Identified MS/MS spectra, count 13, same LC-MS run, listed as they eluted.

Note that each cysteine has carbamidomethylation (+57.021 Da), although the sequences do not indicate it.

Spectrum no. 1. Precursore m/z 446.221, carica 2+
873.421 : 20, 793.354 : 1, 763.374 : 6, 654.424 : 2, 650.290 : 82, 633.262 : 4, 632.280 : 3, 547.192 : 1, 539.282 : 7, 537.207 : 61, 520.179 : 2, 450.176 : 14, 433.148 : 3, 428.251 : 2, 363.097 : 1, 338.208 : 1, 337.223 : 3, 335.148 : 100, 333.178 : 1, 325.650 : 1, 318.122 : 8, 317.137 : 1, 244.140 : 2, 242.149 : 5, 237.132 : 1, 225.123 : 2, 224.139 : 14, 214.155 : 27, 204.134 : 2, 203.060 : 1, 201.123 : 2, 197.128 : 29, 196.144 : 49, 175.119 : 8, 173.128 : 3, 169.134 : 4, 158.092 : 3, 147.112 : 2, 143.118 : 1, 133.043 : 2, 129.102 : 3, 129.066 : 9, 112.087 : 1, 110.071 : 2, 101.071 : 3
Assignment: QILSDCR (very strong, 99%)
Ions assigned:
- 101.071: a1
- 112.087: Imm-R-NH3
- 133.043: Imm-C(cam)
- 158.092: y1-NH3
- 173.128: int LS-CO
- 175.119: y1
- 201.123: int LS
- 214.155: a2
- 224.139: b2-H2O
- 225.123: b2-NH3
- 242.149: b2
- 317.137: y5-NH3^2+
- 318.122: y2-NH3
- 325.650: y5^2+
- 335.148: y2
- 337.223: b3-H2O
- 338.208: b3-NH3
- 363.097: int SDC
- 433.148: y3-NH3
- 450.176: y3
- 520.179: y4-NH3
- 537.207: y4
- 539.282: b5-H2O
- 632.280: y5-H2O
- 633.262: y5-NH3
- 650.290: y5
- 763.374: y6

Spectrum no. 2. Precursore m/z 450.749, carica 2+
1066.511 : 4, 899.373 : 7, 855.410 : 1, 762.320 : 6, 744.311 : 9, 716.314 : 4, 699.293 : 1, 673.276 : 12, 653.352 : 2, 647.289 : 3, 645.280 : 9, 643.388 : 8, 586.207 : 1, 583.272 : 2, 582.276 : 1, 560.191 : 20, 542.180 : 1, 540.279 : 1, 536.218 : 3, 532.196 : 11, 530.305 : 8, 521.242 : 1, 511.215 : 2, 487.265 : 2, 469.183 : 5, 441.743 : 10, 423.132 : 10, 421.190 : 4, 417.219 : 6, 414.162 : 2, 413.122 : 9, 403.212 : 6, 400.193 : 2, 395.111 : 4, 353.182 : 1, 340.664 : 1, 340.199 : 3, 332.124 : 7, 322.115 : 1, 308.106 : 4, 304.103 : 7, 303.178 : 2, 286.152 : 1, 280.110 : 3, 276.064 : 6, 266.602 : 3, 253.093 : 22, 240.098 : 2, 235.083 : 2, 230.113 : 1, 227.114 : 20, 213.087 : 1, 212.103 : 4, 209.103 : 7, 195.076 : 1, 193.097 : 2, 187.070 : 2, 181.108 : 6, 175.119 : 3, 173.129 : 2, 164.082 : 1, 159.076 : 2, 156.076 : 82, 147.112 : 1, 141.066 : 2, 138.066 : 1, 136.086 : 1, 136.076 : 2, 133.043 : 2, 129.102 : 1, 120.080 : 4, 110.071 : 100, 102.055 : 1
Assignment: QELLNQR (strong, 90%)
Ions assigned:
- 102.055: Imm-E
- 175.119: y1
- 230.113: a2
- 240.098: b2-H2O
- 286.152: y2-NH3
- 303.178: y2
- 353.182: b3-H2O
- 400.193: y3-NH3
- 417.219: y3
- 441.743: prec-H2O^2+
- 530.305: y4
- 643.388: y5

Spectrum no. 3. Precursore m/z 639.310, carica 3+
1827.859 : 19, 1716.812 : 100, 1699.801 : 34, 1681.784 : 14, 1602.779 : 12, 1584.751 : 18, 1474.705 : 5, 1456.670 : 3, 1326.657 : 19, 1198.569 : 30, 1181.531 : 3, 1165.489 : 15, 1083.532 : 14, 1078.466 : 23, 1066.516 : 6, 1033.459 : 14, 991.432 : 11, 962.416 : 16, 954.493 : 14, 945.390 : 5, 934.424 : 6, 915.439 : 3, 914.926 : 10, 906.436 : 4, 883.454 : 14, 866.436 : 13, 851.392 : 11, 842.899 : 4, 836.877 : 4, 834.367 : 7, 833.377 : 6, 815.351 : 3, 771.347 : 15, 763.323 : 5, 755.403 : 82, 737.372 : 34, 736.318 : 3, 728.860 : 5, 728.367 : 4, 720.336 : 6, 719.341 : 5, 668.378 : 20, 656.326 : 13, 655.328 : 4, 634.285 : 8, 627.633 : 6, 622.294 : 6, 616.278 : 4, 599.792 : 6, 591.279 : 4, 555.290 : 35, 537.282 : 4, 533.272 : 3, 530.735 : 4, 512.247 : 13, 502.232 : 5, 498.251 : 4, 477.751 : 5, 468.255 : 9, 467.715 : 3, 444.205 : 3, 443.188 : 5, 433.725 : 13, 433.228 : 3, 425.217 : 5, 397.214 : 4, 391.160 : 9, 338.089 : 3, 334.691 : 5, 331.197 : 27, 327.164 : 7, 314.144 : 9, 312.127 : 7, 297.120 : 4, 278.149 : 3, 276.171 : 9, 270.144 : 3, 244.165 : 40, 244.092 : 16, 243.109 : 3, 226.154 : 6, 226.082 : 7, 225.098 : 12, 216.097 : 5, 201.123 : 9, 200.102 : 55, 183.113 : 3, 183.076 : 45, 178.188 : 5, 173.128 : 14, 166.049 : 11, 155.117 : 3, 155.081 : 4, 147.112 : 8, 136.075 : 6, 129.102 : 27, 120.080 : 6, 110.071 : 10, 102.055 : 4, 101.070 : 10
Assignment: AQNEFKDEAQSLSHSPK (very strong, 99%)
Ions assigned:
- 101.070: Imm-Q
- 102.055: Imm-E
- 110.071: Imm-H
- 120.080: Imm-F
- 129.102: y1-H2O
- 147.112: y1
- 173.128: int SL-CO
- 183.076: b2-NH3
- 183.113: int SL-H2O
- 200.102: b2
- 201.123: int SL
- 216.097: int QS
- 225.098: int SH
- 226.082: int NE-H2O
- 226.154: y2-H2O
- 243.109: int QN
- 244.092: int NE
- 244.165: y2
- 276.171: int FK
- 278.149: y5^2+
- 297.120: b3-NH3
- 312.127: int SHS
- 314.144: b3
- 331.197: y3
- 334.691: y6^2+
- 391.160: int NEF
- 425.217: int SLSH
- 433.228: y8-H2O^2+
- 433.725: y8-NH3^2+
- 443.188: b4
- 444.205: int KDEA
- 468.255: y4
- 477.751: y9^2+
- 533.272: y10-H2O^2+
- 537.282: y5-H2O
- 555.290: y5
- 591.279: y11-NH3^2+
- 599.792: y11^2+
- 655.328: y12-NH3^2+
- 668.378: y6
- 728.367: y13-H2O^2+
- 728.860: y13-NH3^2+
- 737.372: y13^2+
- 755.403: y7
- 833.377: b7
- 836.877: b15^2+
- 866.436: y8-NH3
- 883.454: y8
- 934.424: a8
- 945.390: b8-NH3
- 954.493: y9
- 962.416: b8
- 1033.459: b9
- 1066.516: y10-NH3
- 1083.532: y10
- 1181.531: y11-NH3
- 1198.569: y11
- 1326.657: y12
- 1584.751: y14-H2O
- 1602.779: y14
- 1699.801: y15-NH3
- 1716.812: y15
- 1827.859: y16-NH3

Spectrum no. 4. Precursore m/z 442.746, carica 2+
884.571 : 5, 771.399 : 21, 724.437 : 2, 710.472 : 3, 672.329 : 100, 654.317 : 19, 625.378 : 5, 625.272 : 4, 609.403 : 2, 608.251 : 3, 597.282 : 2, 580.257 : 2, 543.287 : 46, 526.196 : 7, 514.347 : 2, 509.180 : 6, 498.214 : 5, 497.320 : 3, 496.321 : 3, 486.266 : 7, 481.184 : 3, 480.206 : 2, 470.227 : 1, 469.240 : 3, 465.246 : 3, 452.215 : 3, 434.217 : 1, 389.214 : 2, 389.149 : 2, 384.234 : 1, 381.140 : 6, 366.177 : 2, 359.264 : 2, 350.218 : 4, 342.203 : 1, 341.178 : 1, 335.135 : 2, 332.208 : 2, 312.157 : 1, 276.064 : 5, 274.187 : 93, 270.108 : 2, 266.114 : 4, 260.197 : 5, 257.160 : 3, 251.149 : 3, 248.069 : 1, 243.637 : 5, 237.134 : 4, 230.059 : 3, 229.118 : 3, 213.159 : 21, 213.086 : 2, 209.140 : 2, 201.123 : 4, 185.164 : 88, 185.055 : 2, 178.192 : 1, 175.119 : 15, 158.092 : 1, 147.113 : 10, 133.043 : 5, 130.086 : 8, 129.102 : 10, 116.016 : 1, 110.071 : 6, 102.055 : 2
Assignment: LVEGPDVR (very strong, 99%)
Ions assigned:
- 102.055: Imm-E
- 158.092: y1-NH3
- 175.119: y1
- 185.164: a2
- 201.123: int VE-CO
- 213.086: int PD
- 213.159: b2
- 229.118: int VE
- 243.637: y4^2+
- 257.160: y2-NH3
- 270.108: int GPD
- 274.187: y2
- 312.157: int PDV
- 342.203: b3
- 389.214: y3
- 469.240: y4-NH3
- 486.266: y4
- 543.287: y5
- 654.317: y6-H2O
- 672.329: y6
- 771.399: y7

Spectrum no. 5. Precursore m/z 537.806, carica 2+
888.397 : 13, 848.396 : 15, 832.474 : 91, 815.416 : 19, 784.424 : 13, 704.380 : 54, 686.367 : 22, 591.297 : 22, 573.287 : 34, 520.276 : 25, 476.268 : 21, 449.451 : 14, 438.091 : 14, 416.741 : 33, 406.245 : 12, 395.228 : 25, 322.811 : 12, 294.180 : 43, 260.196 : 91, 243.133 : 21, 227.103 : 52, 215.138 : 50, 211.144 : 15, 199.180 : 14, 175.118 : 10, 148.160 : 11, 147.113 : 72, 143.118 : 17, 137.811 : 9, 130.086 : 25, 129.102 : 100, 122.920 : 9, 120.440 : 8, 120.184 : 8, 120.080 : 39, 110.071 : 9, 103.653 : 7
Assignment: LEKLDTDLK (very strong, 99%)
Ions assigned:
- 129.102: y1-H2O
- 130.086: y1-NH3
- 147.113: y1
- 215.138: a2
- 243.133: b2
- 260.196: y2
- 416.741: y7^2+
- 476.268: y4
- 573.287: y5-H2O
- 591.297: y5
- 686.367: y6-H2O
- 704.380: y6
- 815.416: b7
- 832.474: y7

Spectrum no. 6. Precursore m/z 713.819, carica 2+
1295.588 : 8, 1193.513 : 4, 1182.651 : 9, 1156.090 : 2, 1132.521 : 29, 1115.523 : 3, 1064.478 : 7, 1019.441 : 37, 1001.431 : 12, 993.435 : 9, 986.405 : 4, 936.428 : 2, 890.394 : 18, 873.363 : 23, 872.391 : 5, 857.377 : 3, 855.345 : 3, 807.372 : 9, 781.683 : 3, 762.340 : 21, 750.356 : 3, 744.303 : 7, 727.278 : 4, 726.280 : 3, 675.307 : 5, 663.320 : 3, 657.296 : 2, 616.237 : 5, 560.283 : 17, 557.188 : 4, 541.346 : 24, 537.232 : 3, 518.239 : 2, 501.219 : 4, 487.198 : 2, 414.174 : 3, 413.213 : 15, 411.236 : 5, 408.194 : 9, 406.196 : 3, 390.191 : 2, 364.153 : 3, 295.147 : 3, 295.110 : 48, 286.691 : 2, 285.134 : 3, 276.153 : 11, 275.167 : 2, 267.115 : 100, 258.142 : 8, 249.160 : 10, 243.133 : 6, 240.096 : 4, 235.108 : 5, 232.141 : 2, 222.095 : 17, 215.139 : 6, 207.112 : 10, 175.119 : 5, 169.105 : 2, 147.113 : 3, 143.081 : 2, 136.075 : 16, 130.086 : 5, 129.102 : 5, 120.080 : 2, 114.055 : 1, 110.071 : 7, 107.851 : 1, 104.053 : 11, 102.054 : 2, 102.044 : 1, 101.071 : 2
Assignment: MYLEQSDFHEK (very strong, 99%)
Ions assigned:
- 101.071: Imm-Q
- 102.054: Imm-E
- 104.053: Imm-M
- 110.071: Imm-H
- 120.080: Imm-F
- 129.102: y1-H2O
- 130.086: y1-NH3
- 136.075: Imm-Y
- 147.113: y1
- 215.139: int LE-CO
- 243.133: int LE
- 258.142: y2-H2O
- 267.115: a2
- 276.153: y2
- 285.134: int FH
- 295.110: b2
- 406.196: int YLE
- 408.194: b3
- 413.213: y3
- 414.174: int FHE
- 501.219: y8-H2O^2+
- 537.232: b4
- 560.283: y4
- 657.296: y5-H2O
- 675.307: y5
- 762.340: y6
- 872.391: y7-H2O
- 873.363: y7-NH3
- 890.394: y7
- 1001.431: y8-H2O
- 1019.441: y8
- 1132.521: y9
- 1295.588: y10

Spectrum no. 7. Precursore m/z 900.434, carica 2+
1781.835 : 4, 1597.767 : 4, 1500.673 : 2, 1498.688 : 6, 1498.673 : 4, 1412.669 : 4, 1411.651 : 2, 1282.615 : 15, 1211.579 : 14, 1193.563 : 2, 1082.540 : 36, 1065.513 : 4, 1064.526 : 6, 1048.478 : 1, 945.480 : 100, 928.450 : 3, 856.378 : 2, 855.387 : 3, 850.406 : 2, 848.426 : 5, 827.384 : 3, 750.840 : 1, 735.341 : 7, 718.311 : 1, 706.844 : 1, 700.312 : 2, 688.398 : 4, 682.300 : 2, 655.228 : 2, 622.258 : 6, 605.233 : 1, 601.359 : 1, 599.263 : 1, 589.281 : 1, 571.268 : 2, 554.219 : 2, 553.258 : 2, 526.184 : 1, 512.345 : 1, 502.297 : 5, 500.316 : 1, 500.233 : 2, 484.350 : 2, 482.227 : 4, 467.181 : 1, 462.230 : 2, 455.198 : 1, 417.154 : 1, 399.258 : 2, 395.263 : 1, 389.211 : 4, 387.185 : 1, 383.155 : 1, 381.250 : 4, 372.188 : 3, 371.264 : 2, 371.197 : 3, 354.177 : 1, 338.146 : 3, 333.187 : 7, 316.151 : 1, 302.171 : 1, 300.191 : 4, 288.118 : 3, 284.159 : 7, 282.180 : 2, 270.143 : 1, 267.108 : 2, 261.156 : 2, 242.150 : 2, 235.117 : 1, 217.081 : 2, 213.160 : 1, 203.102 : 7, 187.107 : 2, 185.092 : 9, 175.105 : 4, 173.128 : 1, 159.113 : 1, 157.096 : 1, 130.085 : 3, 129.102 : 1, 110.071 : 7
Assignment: TTVSEAEHPLLCEGTR (very strong, 99%)
Ions assigned:
- 110.071: Imm-H
- 159.113: int VS-CO
- 175.105: a2
- 185.092: b2-H2O
- 187.107: int VS
- 203.102: b2
- 217.081: int SE
- 235.117: int HP
- 267.108: int EH
- 284.159: b3-H2O
- 288.118: int SEA
- 302.171: b3
- 316.151: int VSE
- 333.187: y3
- 338.146: int AEH
- 387.185: int VSEA
- 462.230: y4
- 500.233: b5-H2O
- 571.268: b6-H2O
- 589.281: b6
- 605.233: y5-NH3
- 622.258: y5
- 700.312: b7-H2O
- 735.341: y6
- 827.384: a8
- 848.426: y7
- 855.387: b8
- 928.450: y8-NH3
- 945.480: y8
- 1064.526: y9-H2O
- 1065.513: b10
- 1082.540: y9
- 1193.563: y10-H2O
- 1211.579: y10
- 1282.615: y11
- 1411.651: y12
- 1498.688: y13
- 1597.767: y14

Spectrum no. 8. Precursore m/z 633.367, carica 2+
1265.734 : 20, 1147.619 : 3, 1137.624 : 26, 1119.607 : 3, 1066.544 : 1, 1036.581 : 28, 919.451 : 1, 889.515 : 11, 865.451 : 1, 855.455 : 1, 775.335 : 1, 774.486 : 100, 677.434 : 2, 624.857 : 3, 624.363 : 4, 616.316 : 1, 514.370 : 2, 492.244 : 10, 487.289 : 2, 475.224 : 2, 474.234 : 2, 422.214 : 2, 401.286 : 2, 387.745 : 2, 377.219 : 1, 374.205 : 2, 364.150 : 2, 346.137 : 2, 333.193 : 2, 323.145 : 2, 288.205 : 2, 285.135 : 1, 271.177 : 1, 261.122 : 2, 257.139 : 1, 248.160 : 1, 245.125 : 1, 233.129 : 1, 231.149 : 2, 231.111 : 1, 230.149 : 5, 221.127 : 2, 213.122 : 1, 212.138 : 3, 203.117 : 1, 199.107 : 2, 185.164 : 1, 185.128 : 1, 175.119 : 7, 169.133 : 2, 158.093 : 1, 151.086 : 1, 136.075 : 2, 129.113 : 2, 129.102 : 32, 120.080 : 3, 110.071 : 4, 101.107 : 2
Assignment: KTFDPYIIIR (very strong, 99%)
Ions assigned:
- 101.107: a1
- 120.080: Imm-F
- 129.113: Imm-R
- 136.075: Imm-Y
- 158.093: y1-NH3
- 175.119: y1
- 212.138: b2-H2O
- 213.122: b2-NH3
- 230.149: b2
- 233.129: int PY-CO
- 261.122: int PY
- 271.177: y2-NH3
- 288.205: y2
- 346.137: int TFD-H2O
- 364.150: int TFD
- 374.205: int PYI
- 377.219: b3
- 387.745: y6^2+
- 401.286: y3
- 474.234: b4-H2O
- 487.289: int PYII
- 492.244: b4
- 514.370: y4
- 624.363: prec-H2O^2+
- 624.857: prec-NH3^2+
- 677.434: y5
- 774.486: y6
- 865.451: b7
- 889.515: y7
- 1036.581: y8
- 1119.607: y9-H2O
- 1137.624: y9

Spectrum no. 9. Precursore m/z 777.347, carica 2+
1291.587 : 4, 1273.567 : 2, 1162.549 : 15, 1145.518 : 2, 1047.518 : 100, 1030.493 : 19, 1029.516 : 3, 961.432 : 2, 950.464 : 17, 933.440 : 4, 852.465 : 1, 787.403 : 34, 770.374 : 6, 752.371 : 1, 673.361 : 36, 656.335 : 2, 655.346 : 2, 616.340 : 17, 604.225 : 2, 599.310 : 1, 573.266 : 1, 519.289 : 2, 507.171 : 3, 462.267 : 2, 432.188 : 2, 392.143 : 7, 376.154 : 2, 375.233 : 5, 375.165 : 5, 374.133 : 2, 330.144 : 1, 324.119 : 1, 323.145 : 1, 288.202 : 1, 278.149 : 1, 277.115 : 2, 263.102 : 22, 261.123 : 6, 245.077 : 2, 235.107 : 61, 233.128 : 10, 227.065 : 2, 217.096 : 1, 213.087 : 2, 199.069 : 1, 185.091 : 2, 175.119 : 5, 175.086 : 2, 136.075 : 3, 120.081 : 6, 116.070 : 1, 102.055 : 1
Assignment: DFEDPYNGPGSSLR (very strong, 99%)
Ions assigned:
- 102.055: Imm-E
- 120.081: Imm-F
- 136.075: Imm-Y
- 175.119: y1
- 185.091: int DP-CO
- 213.087: int DP
- 227.065: int ED-H2O
- 233.128: int PY-CO
- 235.107: a2
- 245.077: int ED
- 261.123: int PY
- 263.102: b2
- 288.202: y2
- 374.133: b3-H2O
- 375.165: int PYN
- 375.233: y3
- 392.143: b3
- 432.188: int PYNG
- 462.267: y4
- 507.171: b4
- 519.289: y5
- 573.266: y11-NH3^2+
- 599.310: y6-NH3
- 604.225: b5
- 616.340: y6
- 655.346: y7-H2O
- 656.335: y7-NH3
- 673.361: y7
- 770.374: y8-NH3
- 787.403: y8
- 933.440: y9-NH3
- 950.464: y9
- 1029.516: y10-H2O
- 1030.493: y10-NH3
- 1047.518: y10
- 1145.518: y11-NH3
- 1162.549: y11
- 1273.567: y12-H2O
- 1291.587: y12

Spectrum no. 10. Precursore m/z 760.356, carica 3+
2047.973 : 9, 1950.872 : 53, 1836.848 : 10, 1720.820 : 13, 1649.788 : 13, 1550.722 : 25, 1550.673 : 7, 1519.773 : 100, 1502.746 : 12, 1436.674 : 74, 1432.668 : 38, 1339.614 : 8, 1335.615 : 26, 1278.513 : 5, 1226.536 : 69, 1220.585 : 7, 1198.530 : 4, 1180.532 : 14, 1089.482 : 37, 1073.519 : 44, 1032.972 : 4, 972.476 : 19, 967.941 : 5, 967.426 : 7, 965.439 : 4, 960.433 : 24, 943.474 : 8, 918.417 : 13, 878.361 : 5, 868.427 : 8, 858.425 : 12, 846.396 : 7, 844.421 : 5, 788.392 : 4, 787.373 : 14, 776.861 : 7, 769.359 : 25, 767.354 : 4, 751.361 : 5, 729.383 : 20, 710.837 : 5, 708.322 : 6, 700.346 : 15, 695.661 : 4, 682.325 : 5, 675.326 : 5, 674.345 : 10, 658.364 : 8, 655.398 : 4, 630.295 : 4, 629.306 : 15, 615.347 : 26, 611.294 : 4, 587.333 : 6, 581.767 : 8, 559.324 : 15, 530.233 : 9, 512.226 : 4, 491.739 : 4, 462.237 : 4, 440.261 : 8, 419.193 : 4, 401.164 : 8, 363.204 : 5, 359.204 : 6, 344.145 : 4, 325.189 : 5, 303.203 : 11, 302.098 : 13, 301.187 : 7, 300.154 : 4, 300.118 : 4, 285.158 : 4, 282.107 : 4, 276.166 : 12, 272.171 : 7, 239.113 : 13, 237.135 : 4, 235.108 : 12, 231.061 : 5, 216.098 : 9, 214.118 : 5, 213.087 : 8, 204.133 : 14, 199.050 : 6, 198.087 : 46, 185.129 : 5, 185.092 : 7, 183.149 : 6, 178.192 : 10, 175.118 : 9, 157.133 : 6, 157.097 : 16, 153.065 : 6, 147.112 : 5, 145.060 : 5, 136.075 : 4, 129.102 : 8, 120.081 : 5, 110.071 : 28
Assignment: GSALDDAVNPLHENGDDSLSPR (very strong, 99%)
Ions assigned:
- 110.071: Imm-H
- 145.060: b2
- 175.118: y1
- 198.087: b3-H2O
- 216.098: b3
- 272.171: y2
- 285.158: int AVN
- 300.154: int ALD
- 302.098: int DDA
- 325.189: int NPL
- 344.145: int LDD
- 359.204: y3
- 401.164: int DDAV
- 559.324: y5
- 674.345: y6
- 708.322: b14-H2O^2+
- 767.354: y14-NH3^2+
- 846.396: y8
- 918.417: y17^2+
- 960.433: y9
- 967.426: y18-NH3^2+
- 1089.482: y10
- 1226.536: y11
- 1339.614: y12
- 1436.674: y13
- 1550.722: y14
- 1649.788: y15
- 1720.820: y16
- 1950.872: y18

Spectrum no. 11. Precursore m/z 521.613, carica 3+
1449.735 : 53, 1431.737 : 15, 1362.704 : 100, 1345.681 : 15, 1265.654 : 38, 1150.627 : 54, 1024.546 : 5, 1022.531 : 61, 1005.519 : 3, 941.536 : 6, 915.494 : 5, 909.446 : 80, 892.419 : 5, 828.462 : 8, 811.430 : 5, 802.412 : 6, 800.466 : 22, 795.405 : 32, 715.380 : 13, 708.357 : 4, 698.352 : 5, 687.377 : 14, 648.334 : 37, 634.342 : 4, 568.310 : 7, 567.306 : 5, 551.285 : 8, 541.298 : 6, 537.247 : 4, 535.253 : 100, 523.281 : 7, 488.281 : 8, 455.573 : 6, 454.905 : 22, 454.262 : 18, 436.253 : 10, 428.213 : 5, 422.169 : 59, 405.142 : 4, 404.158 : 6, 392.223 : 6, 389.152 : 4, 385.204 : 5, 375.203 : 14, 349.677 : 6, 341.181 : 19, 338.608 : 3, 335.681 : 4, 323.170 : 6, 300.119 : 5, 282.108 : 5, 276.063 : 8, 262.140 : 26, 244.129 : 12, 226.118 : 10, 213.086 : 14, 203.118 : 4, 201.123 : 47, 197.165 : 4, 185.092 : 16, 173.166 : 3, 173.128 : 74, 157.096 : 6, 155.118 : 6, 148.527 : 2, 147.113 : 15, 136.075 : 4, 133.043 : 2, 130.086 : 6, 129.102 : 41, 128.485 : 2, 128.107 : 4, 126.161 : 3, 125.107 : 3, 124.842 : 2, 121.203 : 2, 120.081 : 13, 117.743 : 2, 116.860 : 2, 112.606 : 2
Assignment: ISPDKLNFILCDK (very strong, 99%)
Ions assigned:
- 120.081: Imm-F
- 129.102: y1-H2O
- 130.086: y1-NH3
- 133.043: Imm-C(cam)
- 147.113: y1
- 157.096: int SP-CO
- 173.128: a2
- 185.092: int SP
- 201.123: b2
- 213.086: int PD
- 244.129: y2-H2O
- 262.140: y2
- 276.063: int CD
- 282.108: int SPD-H2O
- 300.119: int SPD
- 341.181: int PDK
- 375.203: int LNF
- 404.158: y3-H2O
- 405.142: y3-NH3
- 422.169: y3
- 428.213: int SPDK
- 454.262: int PDKL
- 454.905: y11^3+
- 523.281: b5-H2O
- 535.253: y4
- 541.298: b5
- 567.306: y9-NH3^2+
- 568.310: int PDKLN
- 648.334: y5
- 715.380: int PDKLNF
- 795.405: y6
- 892.419: y7-NH3
- 909.446: y7
- 915.494: b8
- 1022.531: y8
- 1150.627: y9
- 1265.654: y10
- 1345.681: y11-NH3
- 1362.704: y11
- 1431.737: y12-H2O
- 1449.735: y12

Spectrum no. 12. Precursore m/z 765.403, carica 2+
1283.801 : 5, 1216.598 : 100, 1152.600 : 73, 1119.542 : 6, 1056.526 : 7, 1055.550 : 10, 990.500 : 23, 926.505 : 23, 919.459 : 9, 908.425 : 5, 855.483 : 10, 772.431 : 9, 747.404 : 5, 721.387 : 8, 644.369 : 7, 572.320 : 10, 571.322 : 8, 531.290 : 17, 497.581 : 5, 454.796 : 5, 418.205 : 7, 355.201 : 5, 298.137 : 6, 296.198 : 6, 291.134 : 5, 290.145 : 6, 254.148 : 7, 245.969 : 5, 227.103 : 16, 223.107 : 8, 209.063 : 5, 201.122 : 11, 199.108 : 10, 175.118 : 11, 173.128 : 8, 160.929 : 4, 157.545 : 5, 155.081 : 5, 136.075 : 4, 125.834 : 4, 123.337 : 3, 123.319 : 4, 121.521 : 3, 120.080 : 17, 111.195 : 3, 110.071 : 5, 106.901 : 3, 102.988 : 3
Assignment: ISLPEAM[+15.9949]QLLQDR (very strong, 99%)
Ions assigned:
- 173.128: a2
- 175.118: y1
- 199.108: int PE-CO
- 201.122: b2
- 227.103: int PE
- 290.145: y2
- 296.198: b3-H2O
- 298.137: int PEA
- 418.205: y3
- 531.290: y4
- 644.369: y5
- 772.431: y6
- 919.459: y7
- 926.505: y8-CH4SO
- 990.500: y8
- 1055.550: y9-CH4SO
- 1119.542: y9
- 1152.600: y10-CH4SO
- 1216.598: y10

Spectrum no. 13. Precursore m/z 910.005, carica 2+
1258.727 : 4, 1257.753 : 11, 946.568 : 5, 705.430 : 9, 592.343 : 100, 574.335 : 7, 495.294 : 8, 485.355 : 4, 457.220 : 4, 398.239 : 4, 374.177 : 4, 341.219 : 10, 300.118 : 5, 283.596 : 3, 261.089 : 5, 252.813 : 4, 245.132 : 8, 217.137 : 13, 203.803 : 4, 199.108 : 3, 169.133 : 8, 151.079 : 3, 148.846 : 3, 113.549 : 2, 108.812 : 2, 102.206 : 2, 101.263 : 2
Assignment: IMETSPTLLQIPPGPPK (very strong, 99%)
Ions assigned:
- 199.108: int PT
- 217.137: a2
- 245.132: b2
- 261.089: int ME
- 341.219: y3
- 374.177: b3
- 398.239: y4
- 495.294: y5
- 592.343: y6
- 705.430: y7
- 946.568: y9
- 1257.753: y12

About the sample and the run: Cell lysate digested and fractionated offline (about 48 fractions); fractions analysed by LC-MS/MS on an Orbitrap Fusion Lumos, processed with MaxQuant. Digestion: trypsin. The spectra were recorded on Orbitrap Fusion Lumos.